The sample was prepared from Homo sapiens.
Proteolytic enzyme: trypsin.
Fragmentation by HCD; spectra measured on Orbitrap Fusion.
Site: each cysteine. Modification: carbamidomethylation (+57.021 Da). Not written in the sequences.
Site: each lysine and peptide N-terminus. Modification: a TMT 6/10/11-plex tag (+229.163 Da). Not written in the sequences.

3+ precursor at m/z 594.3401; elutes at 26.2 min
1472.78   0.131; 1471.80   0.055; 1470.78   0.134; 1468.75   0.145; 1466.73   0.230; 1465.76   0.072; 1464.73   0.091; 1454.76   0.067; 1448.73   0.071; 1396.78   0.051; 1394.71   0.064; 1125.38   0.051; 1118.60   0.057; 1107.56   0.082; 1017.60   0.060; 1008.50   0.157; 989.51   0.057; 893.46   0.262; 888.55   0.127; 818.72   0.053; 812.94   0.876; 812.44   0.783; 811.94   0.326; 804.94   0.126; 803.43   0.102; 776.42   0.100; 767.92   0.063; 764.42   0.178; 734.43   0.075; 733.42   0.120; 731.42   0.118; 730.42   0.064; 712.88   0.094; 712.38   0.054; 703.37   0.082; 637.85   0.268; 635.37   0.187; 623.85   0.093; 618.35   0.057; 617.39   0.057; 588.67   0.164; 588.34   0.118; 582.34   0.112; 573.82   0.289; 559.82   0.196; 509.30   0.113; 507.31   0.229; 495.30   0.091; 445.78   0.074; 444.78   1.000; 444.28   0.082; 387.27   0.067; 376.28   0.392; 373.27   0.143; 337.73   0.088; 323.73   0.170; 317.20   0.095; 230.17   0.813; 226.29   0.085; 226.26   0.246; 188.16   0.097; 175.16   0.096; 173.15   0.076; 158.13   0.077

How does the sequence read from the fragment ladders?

In neutral form, the 3+ precursor at m/z 594.3401 has a mass of 1779.998 Da.

y ladder from the C-terminus, baseline water + proton = 19.018:
y1 376.28: +357.26 = K(+229.16)
y2 507.31: +131.03 = M
y3 635.37: +128.06 = Q
y4 764.42: +129.05 = E
y5 893.46: +129.04 = E
y6 1008.50: +115.04 = D
y7 1107.56: +99.06 = V
From: last y ion; to: whole peptide (MH+); difference: 673.45 = a gap that could be K(+229.16) + S, after taking off the terminal +229.16

b series from the N-terminal end, starting value H+ (1.007):
b1 317.20: +316.19 = S with the terminal +229.16
b? 888.55: +571.35 = a stretch of undetermined residues
b? 1017.60: +129.05 = E

From b 317.20, y 1107.56 and the neutral mass: 357.25 = K(+229.16)

The spectrum matches SKVDEEQMK, whose calculated mass is 1780.001 Da.

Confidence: firm
Peak labels:
- 230.17: intact tag
- 317.20: b1
- 337.73: b2²⁺
- 376.28: y1
- 387.27: b3²⁺
- 444.78: b4²⁺
- 507.31: y2
- 509.30: b5²⁺
- 573.82: b6²⁺
- 588.34: p-H2O³⁺
- 588.67: p-NH3³⁺
- 618.35: y3-NH3
- 635.37: y3
- 637.85: b7²⁺
- 703.37: b8²⁺
- 764.42: y4
- 888.55: b4
- 893.46: y5
- 1008.50: y6
- 1017.60: b5
- 1107.56: y7